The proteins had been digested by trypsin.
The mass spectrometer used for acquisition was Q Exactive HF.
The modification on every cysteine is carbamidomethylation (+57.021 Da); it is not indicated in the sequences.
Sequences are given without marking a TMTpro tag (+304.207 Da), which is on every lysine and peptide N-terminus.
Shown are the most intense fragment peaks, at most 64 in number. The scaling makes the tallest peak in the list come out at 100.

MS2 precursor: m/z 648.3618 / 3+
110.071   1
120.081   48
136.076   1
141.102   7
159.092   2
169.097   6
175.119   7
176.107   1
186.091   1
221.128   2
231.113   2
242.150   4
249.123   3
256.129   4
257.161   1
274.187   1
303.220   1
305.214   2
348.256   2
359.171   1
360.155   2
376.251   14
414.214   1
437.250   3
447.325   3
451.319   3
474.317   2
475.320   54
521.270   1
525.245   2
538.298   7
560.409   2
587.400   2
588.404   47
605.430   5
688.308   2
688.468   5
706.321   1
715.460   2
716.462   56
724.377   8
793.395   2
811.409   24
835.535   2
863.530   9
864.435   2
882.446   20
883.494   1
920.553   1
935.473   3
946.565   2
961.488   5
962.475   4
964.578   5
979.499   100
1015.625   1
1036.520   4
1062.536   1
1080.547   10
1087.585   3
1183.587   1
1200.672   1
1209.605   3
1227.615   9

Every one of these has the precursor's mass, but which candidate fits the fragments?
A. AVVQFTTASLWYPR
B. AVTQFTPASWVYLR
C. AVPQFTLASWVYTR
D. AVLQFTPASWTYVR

D, i.e. AVLQFTPASWTYVR. Tally of matched b and y ions: 3 for A, 3 for B, 7 for C and 16 for D.

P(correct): 0.99
Ion assignments:
- imm F, 120.08
- imm Y, 136.08
- int(PA-CO), 141.10
- imm W, 159.09
- int(PA), 169.10
- y1, 175.12
- int(FT-CO), 221.13
- int(FT-H2O), 231.11
- int(LQ), 242.15
- int(FT), 249.12
- int(PAS), 256.13
- y2-NH3, 257.16
- y2, 274.19
- tag ion, 305.21
- a1, 348.26
- b1, 376.25
- y3, 437.25
- a2, 447.33
- b2, 475.32
- y4-NH3, 521.27
- y4, 538.30
- a3, 560.41
- b3, 588.40
- a4, 688.47
- int(PASWTY), 706.32
- b4, 716.46
- y5, 724.38
- y6-H2O, 793.40
- y6, 811.41
- a5, 835.54
- b5, 863.53
- y7-H2O, 864.44
- y7, 882.45
- b6-H2O, 946.57
- y8-H2O, 961.49
- y8-NH3, 962.48
- b6, 964.58
- y8, 979.50
- y9-H2O, 1062.54
- y9, 1080.55
- y10-H2O, 1209.61
- y10, 1227.62